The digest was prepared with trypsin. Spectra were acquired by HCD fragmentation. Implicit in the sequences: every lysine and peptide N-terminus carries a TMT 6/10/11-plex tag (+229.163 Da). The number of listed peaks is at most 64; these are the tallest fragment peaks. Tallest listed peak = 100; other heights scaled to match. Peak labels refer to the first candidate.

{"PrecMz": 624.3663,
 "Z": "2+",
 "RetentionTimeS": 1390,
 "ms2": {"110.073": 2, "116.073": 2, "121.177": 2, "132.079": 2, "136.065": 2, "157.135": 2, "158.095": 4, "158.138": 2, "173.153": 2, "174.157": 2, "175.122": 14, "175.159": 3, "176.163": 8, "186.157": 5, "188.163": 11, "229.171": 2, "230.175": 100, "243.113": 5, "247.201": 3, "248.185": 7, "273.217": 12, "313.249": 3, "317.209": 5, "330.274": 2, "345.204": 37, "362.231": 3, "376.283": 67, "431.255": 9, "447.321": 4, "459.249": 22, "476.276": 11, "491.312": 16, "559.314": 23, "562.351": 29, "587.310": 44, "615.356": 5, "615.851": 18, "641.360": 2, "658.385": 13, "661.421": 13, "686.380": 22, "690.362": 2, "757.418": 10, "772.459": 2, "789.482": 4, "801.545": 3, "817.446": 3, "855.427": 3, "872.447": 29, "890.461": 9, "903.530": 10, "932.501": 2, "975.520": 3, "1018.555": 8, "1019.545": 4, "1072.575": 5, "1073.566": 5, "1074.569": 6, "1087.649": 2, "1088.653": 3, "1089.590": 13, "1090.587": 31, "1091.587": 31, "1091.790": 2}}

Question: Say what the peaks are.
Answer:
  376.283 y1 +K
  491.312 y2 +D
  562.351 y3 +A
  661.421 y4 +V
  789.482 y5 +Q
  903.530 y6 +N
  345.204 b1 +D
  459.249 b2 +N
  587.310 b3 +Q
  686.380 b4 +V
  757.418 b5 +A
  872.447 b6 +D
  772.459 y5-NH3
  855.427 b6-NH3
  317.209 a1
  431.255 a2
  559.314 a3
  658.385 a4
  615.356 prec-H2O^2
  615.851 prec-NH3^2
  243.113 int(NQ)
  230.175 whole tag

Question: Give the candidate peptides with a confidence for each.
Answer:
1. DNQVADK - 90%

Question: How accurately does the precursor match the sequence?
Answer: Against the calculated m/z of 624.3534, the error is +20.6 ppm.

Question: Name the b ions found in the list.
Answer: b1, b2, b3, b4, b5 and b6.

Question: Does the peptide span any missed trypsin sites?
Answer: None.